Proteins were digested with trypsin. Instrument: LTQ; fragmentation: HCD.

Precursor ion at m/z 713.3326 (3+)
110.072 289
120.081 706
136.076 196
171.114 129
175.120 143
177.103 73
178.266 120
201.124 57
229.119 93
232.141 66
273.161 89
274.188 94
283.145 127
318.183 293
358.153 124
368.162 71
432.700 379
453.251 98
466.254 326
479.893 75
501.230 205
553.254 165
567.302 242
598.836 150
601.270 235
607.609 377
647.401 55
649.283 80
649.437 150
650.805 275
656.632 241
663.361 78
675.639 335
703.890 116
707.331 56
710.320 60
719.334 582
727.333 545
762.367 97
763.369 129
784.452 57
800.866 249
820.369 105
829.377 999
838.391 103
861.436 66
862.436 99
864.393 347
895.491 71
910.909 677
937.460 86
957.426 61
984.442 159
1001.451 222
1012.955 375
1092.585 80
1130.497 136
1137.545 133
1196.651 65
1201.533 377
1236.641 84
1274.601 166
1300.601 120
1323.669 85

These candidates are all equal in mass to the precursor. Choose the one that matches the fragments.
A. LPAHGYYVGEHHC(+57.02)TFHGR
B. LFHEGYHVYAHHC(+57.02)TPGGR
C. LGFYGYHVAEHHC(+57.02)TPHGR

Candidate C.

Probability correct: 99%
Ions assigned: 829.377 = y14++, 120.081 = imm F, 910.909 = y15++, 719.334 = y12++, 727.333 = y6, 432.700 = y7++, 607.609 = y15+++, 1201.533 = y10, 1012.955 = y17++, 864.393 = y7, 675.639 = y17+++, 466.254 = y4, 318.183 = b3, 110.072 = imm H, 650.805 = y11++, 800.866 = y13++, 567.302 = y5, 656.632 = y16+++, 601.270 = y10++, 1001.451 = y8, 501.230 = y8++, 136.076 = imm Y, 1274.601 = b11, 984.442 = y16++, 175.120 = y1, 1130.497 = y9, 1137.545 = b10, 171.114 = b2, 358.153 = int(GYH), 1300.601 = y11, 838.391 = b7, 937.460 = b8, 368.162 = int(GFY), 232.141 = y2, 707.331 = precursor-H2O+++